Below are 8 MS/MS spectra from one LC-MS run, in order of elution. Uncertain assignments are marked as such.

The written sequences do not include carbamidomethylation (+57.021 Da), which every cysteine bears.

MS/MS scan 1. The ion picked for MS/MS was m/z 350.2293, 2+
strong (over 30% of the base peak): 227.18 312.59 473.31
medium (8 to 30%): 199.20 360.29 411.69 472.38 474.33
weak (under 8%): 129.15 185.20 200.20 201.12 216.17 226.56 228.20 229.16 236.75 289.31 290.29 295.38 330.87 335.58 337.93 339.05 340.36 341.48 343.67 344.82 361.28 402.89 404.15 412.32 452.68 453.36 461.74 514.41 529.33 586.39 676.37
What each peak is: none made
Sequence: not identified

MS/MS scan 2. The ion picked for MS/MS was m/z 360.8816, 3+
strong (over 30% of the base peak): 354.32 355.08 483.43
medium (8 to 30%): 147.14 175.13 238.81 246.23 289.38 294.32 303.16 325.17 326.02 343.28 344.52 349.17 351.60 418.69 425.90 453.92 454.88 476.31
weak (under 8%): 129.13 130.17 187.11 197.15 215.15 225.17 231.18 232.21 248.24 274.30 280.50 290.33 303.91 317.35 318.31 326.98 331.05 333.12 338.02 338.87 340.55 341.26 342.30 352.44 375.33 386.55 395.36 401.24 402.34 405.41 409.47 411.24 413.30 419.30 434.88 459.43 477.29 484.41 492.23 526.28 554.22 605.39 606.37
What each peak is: 147.14 (y1 +K), 246.23 (y2 +V), 375.33 (y3 +E), 476.31 (y4 +T), 238.81 (y4^2), 405.41 (b3 +YKL), 492.23 (b4 +S), 605.39 (b5 +L), 303.16 (b5^2), 418.69 (b7^2 +TE), 294.32 (b5-H2O^2), 355.08 (parent-H2O^3), 477.29 (y4 M+1)
Sequence: YKLSLTEVK
Match probability: 0.95
Formula: C50H85N11O15

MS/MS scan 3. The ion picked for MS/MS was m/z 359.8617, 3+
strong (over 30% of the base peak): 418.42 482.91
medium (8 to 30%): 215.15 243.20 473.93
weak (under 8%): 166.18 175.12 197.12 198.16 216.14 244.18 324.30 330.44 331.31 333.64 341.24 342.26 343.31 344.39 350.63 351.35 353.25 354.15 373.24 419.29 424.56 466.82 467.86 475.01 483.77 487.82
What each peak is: none made
Sequence: no confident match

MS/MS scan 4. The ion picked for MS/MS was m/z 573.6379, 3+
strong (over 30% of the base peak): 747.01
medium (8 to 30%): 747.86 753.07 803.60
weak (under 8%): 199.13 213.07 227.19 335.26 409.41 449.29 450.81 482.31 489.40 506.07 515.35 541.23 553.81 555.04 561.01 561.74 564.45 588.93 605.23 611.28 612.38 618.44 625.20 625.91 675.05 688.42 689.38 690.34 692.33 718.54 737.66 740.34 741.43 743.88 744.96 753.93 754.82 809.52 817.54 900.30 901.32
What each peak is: 747.01 (y12^2), 803.60 (y13^2 +L), 227.19 (b2 +LL), 199.13 (a2)
Sequence: LLDETIDTEICRLK
Match probability: 0.70
Other possibilities: other (0.30)

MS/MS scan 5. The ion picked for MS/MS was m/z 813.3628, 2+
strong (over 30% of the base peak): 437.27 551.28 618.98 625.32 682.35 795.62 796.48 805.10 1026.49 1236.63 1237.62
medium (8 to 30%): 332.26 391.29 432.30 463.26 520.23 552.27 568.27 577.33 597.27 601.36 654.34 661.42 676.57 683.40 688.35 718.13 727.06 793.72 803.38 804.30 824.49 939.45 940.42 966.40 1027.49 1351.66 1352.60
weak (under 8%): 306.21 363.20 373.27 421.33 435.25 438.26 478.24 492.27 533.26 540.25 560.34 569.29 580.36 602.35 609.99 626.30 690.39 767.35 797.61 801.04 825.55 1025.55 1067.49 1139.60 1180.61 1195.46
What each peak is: none made
Sequence: not identified

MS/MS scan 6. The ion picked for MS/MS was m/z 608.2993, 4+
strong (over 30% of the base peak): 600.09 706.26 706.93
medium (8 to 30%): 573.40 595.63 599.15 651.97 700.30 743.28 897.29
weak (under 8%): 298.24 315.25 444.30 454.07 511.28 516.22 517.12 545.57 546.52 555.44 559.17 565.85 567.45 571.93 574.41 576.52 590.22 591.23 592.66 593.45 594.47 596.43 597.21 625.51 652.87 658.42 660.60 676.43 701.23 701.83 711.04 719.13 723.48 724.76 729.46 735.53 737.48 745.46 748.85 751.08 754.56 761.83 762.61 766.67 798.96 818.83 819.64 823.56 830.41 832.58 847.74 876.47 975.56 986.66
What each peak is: 625.51 (y5), 897.29 (y16^2), 706.26 (y18^3 +YC), 315.25 (b2 +WQ)
Sequence: WQYCEDQTTKPSPALDHLIK
Match probability: 0.98
Formula: C108H164N28O34S

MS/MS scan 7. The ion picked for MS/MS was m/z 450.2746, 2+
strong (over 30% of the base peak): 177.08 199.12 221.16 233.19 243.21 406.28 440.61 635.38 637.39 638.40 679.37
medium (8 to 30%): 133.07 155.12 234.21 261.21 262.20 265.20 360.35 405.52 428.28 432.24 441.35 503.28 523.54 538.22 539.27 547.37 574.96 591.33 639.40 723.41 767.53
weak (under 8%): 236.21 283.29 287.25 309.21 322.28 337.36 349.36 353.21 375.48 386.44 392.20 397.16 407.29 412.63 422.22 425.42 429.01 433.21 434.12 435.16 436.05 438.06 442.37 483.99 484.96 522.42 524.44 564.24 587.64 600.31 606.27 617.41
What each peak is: none made
Sequence: unassigned

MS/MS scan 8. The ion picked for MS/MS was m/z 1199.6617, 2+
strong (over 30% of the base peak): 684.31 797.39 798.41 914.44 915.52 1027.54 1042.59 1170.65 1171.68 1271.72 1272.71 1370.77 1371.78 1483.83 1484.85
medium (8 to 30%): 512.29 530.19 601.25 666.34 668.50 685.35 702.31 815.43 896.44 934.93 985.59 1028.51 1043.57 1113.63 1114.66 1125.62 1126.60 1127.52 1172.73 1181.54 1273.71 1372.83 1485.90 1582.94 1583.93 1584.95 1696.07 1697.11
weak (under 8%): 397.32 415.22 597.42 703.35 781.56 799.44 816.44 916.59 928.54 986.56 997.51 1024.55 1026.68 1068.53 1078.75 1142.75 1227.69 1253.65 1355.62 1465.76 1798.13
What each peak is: none made
Sequence: unidentified

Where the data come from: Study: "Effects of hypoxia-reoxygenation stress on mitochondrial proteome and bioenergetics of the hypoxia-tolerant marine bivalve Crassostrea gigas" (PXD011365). The origin of the sample is Magallana gigas. Sample conditions: material: gill mitochondria; extract: phosphoprotein-enriched mitochondrial proteins. Protein cleavage by trypsin. Fragmentation: CID. Fragments were measured at unit resolution, so match them within 0.5 m/z.